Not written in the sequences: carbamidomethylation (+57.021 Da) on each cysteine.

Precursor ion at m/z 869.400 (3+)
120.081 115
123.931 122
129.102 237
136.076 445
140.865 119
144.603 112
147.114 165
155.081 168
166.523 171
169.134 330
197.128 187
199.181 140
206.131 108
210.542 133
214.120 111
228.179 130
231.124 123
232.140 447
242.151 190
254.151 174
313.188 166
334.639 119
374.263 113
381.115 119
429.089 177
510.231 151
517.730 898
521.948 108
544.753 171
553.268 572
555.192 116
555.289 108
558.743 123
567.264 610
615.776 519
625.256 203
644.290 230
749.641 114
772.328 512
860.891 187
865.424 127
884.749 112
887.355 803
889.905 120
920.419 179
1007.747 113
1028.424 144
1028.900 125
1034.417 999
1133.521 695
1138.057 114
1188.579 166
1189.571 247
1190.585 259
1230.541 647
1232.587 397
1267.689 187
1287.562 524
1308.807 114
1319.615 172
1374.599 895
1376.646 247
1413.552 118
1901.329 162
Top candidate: YAEERN[Deamidated]GVNVVSGPVFDFDYDGR
ID confidence: very strong
Other candidates: nothing close
Bond coverage: 12 of 22 | Source protein: Ectonucleotide pyrophosphatase/phosphodiesterase family member 1 (ENPP1, P22413) | Residues the ladder does not order: Y1-V8, P14-V15, Y20-D21, G22-R23
Identified fragments: 120.081 imm. F; 136.076 imm. Y; 155.081 internal-GP; 169.134 internal-PV-28; 197.128 internal-PV; 214.120 internal-VN; 232.140 y2; 254.151 internal-GPV; 313.188 internal-VNV; 510.231 y4; 517.730 b9^2+; 558.743 b10-17^2+; 567.264 b10^2+; 615.776 y10^2+; 625.256 y5; 644.290 y11^2+; 772.328 y6; 887.355 y7; 920.419 b8; 1034.417 y8; 1133.521 b10; 1230.541 y10; 1232.587 b11; 1287.562 y11; 1319.615 b12; 1374.599 y12; 1376.646 b13

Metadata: Origin (species): Homo sapiens. Sample conditions: clinical group: histologically normal; time: fetal; material: placenta; extract: SDS-PAGE gel protein fractionation; method: gel fractionation, LTQ Orbitrap Velos; fraction: 05. Cleaved with trypsin. MS/MS fragmentation: HCD.